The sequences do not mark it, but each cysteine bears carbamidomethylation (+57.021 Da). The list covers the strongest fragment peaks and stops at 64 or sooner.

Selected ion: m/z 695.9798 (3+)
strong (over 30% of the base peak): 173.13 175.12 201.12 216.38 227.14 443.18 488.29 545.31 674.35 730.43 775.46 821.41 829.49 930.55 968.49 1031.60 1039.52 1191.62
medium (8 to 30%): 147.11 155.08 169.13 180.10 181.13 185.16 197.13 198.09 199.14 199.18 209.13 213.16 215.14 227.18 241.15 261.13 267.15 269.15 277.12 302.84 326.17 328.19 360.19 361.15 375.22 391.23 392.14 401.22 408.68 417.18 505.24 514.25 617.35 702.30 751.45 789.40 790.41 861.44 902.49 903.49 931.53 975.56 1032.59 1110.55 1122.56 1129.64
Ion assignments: y1 at 147.11, y3 at 391.23, y4 at 488.29, y5 at 545.31, y6 at 674.35, y7 at 821.41, y8 at 968.49, y9 at 1039.52, y10 at 1110.55, b2 at 227.14, b3 at 328.19, b7 at 702.30, b2-18 at 209.13, a2 at 199.14
Assignment: [Acetyl]-LATGSDDNCAAFFEGPPFK, 0.85 or other, 0.15
PTMs: acetylation on the N-terminus | Chemical formula: C93H132N22O31S | Explained intensity: 34% | Backbone bonds with an ion: 12 of 18 | Protein: WD repeat-containing protein 1 (Wdr1, O88342) | Residues: 162-180 | Taxon: Mus musculus | Residues whose order the peaks leave open: L1-A2, G4-D7, N8-C9, P17-F18

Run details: The material is from Mus musculus. Sample conditions: strain: C57BL/6; material: jejunum enterocytes. Cleaved with trypsin. Precursor fragmentation: HCD.